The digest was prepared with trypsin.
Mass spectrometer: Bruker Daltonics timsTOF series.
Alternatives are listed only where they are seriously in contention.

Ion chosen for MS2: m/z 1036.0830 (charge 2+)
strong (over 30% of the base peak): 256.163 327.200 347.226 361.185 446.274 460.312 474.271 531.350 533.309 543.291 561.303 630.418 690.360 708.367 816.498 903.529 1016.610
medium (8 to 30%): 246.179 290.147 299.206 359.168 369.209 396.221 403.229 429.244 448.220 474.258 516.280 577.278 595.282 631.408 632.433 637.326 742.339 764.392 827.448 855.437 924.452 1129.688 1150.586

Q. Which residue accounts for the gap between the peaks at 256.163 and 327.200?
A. The residue mass of alanine (A) is 71.037, which matches the gap of 71.037.

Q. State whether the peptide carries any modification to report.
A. No.

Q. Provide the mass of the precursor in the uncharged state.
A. From (m/z − 1.00728) × 2 we get 2070.151 Da.

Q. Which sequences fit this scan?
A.
1. AAIAFSFFSILSWVALTVK	99%

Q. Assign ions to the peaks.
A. 246.179 y(2)+; 256.163 b(3)+; 299.206 a(4)+; 327.200 b(4)+; 347.226 y(3)+; 446.274 a(5)+; 460.312 y(4)+; 474.271 b(5)+; 531.350 y(5)+; 533.309 a(6)+; 543.291 b(6)-H2O+; 561.303 b(6)+; 630.418 y(6)+; 690.360 b(7)-H2O+; 708.367 b(7)+; 816.498 y(7)+; 827.448 a(8)+; 855.437 b(8)+; 903.529 y(8)+; 924.452 b(9)-H2O+; 1016.610 y(9)+; 1129.688 y(10)+

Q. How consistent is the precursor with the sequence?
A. Taking 1036.0850 as the calculated m/z, the error equals -1.9 ppm.

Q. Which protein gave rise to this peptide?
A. Synaptogyrin 3 (Syngr3, D4ABK1), residues 238 to 256.